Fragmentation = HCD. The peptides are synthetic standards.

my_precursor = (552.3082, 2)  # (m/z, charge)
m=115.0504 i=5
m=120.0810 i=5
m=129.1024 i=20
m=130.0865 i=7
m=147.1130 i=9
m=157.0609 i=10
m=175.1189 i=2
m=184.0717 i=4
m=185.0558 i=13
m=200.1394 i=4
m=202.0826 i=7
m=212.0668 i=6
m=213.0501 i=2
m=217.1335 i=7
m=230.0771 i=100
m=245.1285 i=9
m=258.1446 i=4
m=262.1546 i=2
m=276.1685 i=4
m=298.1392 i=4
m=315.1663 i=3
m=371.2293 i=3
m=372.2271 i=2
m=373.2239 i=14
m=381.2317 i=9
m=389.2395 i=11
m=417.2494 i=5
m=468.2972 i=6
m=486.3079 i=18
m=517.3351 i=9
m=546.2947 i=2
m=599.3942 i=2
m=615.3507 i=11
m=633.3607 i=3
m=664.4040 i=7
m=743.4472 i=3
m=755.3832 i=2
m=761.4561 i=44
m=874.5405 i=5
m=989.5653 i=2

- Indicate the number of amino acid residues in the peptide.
  Number of residues: 9.

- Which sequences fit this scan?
  DNLPFKLEK
Estimated confidence: very high, 99%

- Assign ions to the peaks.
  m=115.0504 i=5 ?
m=120.0810 i=5 immonium F
m=129.1024 i=20 y1-18
m=130.0865 i=7 y1-17
m=147.1130 i=9 y1
m=157.0609 i=10 ?
m=175.1189 i=2 ?
m=184.0717 i=4 ?
m=185.0558 i=13 ?
m=200.1394 i=4 ?
m=202.0826 i=7 a2
m=212.0668 i=6 b2-18
m=213.0501 i=2 b2-17
m=217.1335 i=7 int PF-28
m=230.0771 i=100 b2
m=245.1285 i=9 int PF
m=258.1446 i=4 y2-18
m=262.1546 i=2 ?
m=276.1685 i=4 int FK
m=298.1392 i=4 ?
m=315.1663 i=3 a3
m=371.2293 i=3 y3-18
m=372.2271 i=2 y6-18^2
m=373.2239 i=14 int PFK
m=381.2317 i=9 y6^2
m=389.2395 i=11 y3
m=417.2494 i=5 ?
m=468.2972 i=6 ?
m=486.3079 i=18 int LPFK
m=517.3351 i=9 y4
m=546.2947 i=2 ?
m=599.3942 i=2 ?
m=615.3507 i=11 int PFKLE
m=633.3607 i=3 ?
m=664.4040 i=7 y5
m=743.4472 i=3 y6-18
m=755.3832 i=2 ?
m=761.4561 i=44 y6
m=874.5405 i=5 y7
m=989.5653 i=2 ?

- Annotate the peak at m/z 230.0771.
  Ion: b2. m/z: 230.0771. Corresponds to the first 2 residues (DN), charge 1+.